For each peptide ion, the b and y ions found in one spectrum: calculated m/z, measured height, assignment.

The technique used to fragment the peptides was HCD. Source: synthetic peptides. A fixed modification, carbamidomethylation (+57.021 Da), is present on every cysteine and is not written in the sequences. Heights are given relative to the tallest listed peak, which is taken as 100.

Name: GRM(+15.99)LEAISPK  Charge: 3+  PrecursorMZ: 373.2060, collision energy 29
(147.1128 28.0) y1
(181.0863 23.0) b3++
(214.1299 27.0) b2
(222.6445 3.0) y4++
(244.1656 100.0) y2
(302.1496 3.0) b5++
(331.1976 79.0) y3
(361.1653 68.0) b3
(444.2816 20.0) y4
(474.2493 45.0) b4
(515.3188 66.0) y5
(603.2919 23.0) b5
(644.3614 11.0) y6
(674.3290 18.0) b6

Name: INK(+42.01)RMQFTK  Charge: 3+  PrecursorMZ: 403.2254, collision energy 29
(147.1128 17.0) y1
(228.1343 3.0) b2
(248.1605 14.0) y2
(395.2289 7.0) y3
(405.7182 3.0) y6++
(490.7709 19.0) y7++
(523.2875 2.0) y4
(547.7924 100.0) y8++
(654.3279 3.0) y5
(810.4291 3.0) y6

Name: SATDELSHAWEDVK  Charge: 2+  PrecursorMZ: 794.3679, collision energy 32
(147.1128 58.0) y1
(159.0764 41.0) b2
(246.1812 100.0) y2
(260.1241 14.0) b3
(361.2082 21.0) y3
(375.1510 11.0) b4
(442.7167 2.0) y7++
(490.2508 19.0) y4
(504.1936 17.0) b5
(542.7747 4.0) y9++
(549.7462 1.0) b10++
(607.2960 10.0) y10++
(617.2777 5.0) b6
(664.8095 10.0) y11++
(671.7809 1.0) b12++
(676.3301 41.0) y5
(704.3098 5.0) b7
(715.3333 33.0) y12++
(747.3672 42.0) y6
(750.8519 8.0) y13++
(841.3687 15.0) b8
(884.4261 49.0) y7
(912.4058 34.0) b9
(971.4581 72.0) y8
(1084.5422 34.0) y9
(1098.4851 10.0) b10
(1213.5848 13.0) y10
(1227.5277 12.0) b11
(1328.6117 19.0) y11
(1342.5546 56.0) b12
(1429.6594 10.0) y12
(1441.6230 9.0) b13

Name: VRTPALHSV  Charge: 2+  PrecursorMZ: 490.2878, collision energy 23
(205.1183 11.9) y2
(342.1772 19.4) y3
(357.2245 1.5) b3
(388.2323 100.0) b7++
(431.7483 82.1) b8++
(440.7536 28.4) y8++
(455.2613 3.0) y4
(525.3143 6.0) b5
(623.3511 3.0) y6
(638.3984 55.2) b6
(724.3988 4.5) y7
(775.4573 16.4) b7

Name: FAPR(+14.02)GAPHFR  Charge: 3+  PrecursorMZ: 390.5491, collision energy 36
(175.1190 70.0) y1
(219.1128 9.0) b2
(230.1268 13.0) y3++
(278.6532 10.0) y4++
(322.1874 48.0) y2
(342.6824 5.0) y6++
(424.7299 3.0) b8++
(427.7408 5.0) y7++
(459.2463 38.0) y3
(476.2672 100.0) y8++
(511.7858 58.0) y9++
(543.3038 7.0) b5
(556.2991 43.0) y4
(614.3409 16.0) b6
(627.3362 10.0) y5
(684.3576 65.0) y6
(848.4526 2.0) b8

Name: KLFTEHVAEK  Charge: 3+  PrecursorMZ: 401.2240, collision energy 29
(147.1128 52.9) y1
(242.1863 7.3) b2
(276.1554 17.6) y2
(292.1635 29.4) y5++
(347.1925 64.7) y3
(356.6848 5.9) y6++
(378.7056 33.8) b6++
(389.2547 2.9) b3
(407.2087 36.8) y7++
(428.2398 11.8) b7++
(446.2609 60.3) y4
(463.7584 11.8) b8++
(480.7429 100.0) y8++
(490.3024 2.9) b4
(528.2797 19.1) b9++
(537.2849 44.1) y9++
(583.3198 36.8) y5
(619.3450 16.2) b5
(712.3624 27.9) y6
(756.4039 17.6) b6
(813.4101 61.7) y7
(960.4785 14.7) y8

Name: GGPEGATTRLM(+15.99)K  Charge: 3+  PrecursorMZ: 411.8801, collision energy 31
(115.0502 26.6) b2
(147.1128 25.0) y1
(212.1030 14.1) b3
(294.1482 9.4) y2
(332.6942 1.6) y5++
(341.1456 10.9) b4
(383.2180 26.6) y6++
(407.2323 9.4) y3
(418.7366 15.6) y7++
(447.2473 100.0) y8++
(511.7686 73.4) y9++
(560.2950 26.6) y10++
(563.3334 4.7) y4
(664.3810 23.4) y5
(765.4287 45.3) y6
(836.4658 9.4) y7
(893.4873 25.0) y8
(1022.5299 14.1) y9

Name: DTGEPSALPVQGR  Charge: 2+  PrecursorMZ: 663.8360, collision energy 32
(175.1190 1.0) y1
(217.0819 10.0) b2
(232.1404 3.0) y2
(274.1034 7.0) b3
(360.1990 2.0) y3
(403.1460 6.0) b4
(462.7667 21.0) y9++
(556.3202 53.0) y5
(669.4042 11.0) y6
(740.4413 11.0) y7
(827.4734 14.0) y8
(924.5261 100.0) y9
(1110.5902 3.0) y11

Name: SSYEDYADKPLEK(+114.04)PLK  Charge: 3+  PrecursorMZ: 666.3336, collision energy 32
(147.1128 24.0) y1
(175.0713 27.0) b2
(260.1969 6.0) y2
(338.1347 2.0) b3
(357.2496 49.0) y3
(469.7871 11.0) y7++
(533.8346 11.0) y8++
(591.3481 6.0) y9++
(599.3875 27.0) y4
(626.8666 12.0) y10++
(708.3983 23.0) y11++
(728.4301 12.0) y5
(765.9117 28.0) y12++
(830.4330 36.0) y13++
(841.5142 10.0) y6
(911.9647 19.0) y14++
(938.5670 100.0) y7
(955.4807 4.0) y15++
(1066.6619 13.0) y8
(1181.6888 13.0) y9
(1252.7260 7.0) y10

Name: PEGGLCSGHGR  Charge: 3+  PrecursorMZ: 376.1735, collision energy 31
(175.1190 15.0) y1
(185.1033 14.0) y3++
(213.6140 6.0) y4++
(227.1026 19.0) b2
(232.1404 36.0) y2
(257.1300 6.0) y5++
(284.1241 6.0) b3
(337.1454 33.0) y6++
(341.1456 25.0) b4
(369.1993 29.0) y3
(393.6874 9.0) y7++
(422.1982 10.0) y8++
(426.2208 67.0) y4
(450.7089 20.0) y9++
(454.2296 14.0) b5
(513.2528 100.0) y5
(515.2302 6.0) y10++
(614.2603 2.0) b6
(673.2834 79.0) y6
(786.3676 5.0) y7
(843.3890 5.0) y8
(900.4105 3.0) y9